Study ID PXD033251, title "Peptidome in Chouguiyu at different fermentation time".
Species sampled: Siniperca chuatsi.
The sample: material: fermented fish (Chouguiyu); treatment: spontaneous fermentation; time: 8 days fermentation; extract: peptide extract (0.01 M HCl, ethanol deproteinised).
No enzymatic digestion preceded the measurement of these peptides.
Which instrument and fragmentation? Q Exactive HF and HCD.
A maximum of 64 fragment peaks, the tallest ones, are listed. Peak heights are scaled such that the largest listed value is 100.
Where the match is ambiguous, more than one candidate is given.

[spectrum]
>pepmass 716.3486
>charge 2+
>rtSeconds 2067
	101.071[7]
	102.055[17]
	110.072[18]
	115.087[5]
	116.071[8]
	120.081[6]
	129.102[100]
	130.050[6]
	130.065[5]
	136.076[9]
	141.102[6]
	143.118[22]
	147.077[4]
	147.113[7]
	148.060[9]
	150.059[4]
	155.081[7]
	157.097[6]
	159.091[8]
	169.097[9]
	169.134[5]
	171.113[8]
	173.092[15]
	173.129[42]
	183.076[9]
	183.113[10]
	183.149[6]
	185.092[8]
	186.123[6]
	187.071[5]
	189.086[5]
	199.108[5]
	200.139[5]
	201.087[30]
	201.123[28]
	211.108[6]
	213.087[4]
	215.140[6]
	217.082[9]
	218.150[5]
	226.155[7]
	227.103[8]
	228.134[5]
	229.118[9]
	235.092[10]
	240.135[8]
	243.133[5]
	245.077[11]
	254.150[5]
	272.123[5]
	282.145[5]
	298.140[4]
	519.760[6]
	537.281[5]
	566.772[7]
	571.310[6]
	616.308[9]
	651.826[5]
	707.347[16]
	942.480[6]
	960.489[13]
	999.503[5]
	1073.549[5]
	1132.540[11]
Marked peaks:
  960.489 y7
  1132.540 y9 +GD
  566.772 y9 2+
  616.308 y10 2+ +V
  651.826 y11 2+ +A
  201.087 b2 +EA
  942.480 b8
  245.077 y2-H2O
  183.076 b2-H2O
  282.145 b3-H2O
  519.760 b9-H2O 2+
  102.055 a1
  173.092 a2
  707.347 precursor-H2O 2+
  228.134 internal AVG
  272.123 internal VGD
  159.091 Imm-W
Candidates, best first: {"EAVGDWRKNIED": "90%"}
Modified residues: none; Elemental formula: C61H94N18O22; Matched intensity: 27%; Order not fixed by the main ion series: G4-D5, W6-K8, N9-D12